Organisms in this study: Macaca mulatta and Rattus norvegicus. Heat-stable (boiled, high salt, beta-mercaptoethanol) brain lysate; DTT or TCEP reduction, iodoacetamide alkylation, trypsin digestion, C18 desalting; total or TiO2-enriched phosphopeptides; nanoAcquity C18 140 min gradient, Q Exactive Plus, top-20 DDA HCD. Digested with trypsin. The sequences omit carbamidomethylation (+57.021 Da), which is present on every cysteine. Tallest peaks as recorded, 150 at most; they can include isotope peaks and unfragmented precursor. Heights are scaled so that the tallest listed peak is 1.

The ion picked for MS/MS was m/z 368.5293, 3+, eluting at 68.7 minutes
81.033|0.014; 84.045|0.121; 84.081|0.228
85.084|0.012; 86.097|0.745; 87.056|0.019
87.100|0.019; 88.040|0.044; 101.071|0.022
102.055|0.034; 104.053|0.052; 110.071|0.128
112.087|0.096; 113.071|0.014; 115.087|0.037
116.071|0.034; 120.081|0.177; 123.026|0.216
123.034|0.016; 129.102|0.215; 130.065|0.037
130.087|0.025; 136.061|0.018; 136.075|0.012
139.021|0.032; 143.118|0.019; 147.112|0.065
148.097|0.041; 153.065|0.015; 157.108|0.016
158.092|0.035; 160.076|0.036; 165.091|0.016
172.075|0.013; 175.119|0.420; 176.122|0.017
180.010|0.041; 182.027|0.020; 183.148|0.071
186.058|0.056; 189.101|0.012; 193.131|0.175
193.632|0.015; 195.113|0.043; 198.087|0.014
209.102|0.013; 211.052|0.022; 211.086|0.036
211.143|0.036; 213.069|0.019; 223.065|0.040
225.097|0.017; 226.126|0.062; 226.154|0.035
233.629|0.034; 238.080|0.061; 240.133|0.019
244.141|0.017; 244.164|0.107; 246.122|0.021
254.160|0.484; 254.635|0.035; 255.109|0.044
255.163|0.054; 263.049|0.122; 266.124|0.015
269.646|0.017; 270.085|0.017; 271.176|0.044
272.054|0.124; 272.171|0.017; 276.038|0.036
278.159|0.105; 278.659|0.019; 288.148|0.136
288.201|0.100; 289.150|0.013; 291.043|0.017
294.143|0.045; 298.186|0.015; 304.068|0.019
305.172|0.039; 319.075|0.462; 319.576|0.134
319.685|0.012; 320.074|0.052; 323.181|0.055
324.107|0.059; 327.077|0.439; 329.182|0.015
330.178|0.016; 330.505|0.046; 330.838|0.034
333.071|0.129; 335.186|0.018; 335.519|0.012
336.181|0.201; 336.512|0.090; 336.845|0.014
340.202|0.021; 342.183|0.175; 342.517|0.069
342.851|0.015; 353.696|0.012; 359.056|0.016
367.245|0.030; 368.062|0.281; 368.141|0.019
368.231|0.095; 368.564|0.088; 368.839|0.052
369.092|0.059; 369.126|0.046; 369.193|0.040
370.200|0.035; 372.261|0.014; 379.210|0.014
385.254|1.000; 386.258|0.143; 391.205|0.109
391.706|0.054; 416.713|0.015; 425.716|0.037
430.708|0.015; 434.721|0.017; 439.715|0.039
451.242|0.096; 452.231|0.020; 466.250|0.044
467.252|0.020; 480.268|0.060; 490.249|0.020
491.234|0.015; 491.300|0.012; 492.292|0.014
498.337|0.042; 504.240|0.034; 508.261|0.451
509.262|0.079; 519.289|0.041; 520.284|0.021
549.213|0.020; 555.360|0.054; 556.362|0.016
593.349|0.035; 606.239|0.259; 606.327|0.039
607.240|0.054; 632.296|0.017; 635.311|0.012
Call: RPS[Phospho]QGLPIR (prob. 99%)
Molecular formula: C44H79N16O15P | Theoretical neutral mass: 1102.5648 Da | Mass error: +1.1 ppm | Cleavages seen: 7 of 8 | Precursor neutral mass: 1102.566 Da | Order taken from the database: R1-P2
Assignments: 385.254 is y3, 86.097 is immonium L/I, 254.160 is b2, 508.261 is b5-H3PO4, 175.119 is y1, 606.239 is b5, 193.131 is y3++, 386.258 is y3 13C, 84.045 is immonium Q-NH3, 288.201 is y2, 112.087 is immonium R-NH3, 451.242 is b4-H3PO4, 509.262 is b5-H3PO4 13C, 183.148 is int LP-CO, 226.126 is b4-H3PO4++, 323.181 is b3-H3PO4, 255.163 is b2 13C, 555.360 is y5, 607.240 is b5 13C, 271.176 is y2-NH3, 498.337 is y4, 425.716 is y7++, 211.086 is b3++, 211.143 is int LP, 254.635 is b5-H3PO4++, 158.092 is y1-NH3, 367.245 is y3-H2O, 101.071 is immonium Q, 549.213 is b4, 87.100 is immonium L/I 13C, 176.122 is y1 13C, 556.362 is y5 13C, 157.108 is y1-H2O, 193.632 is y3++ 13C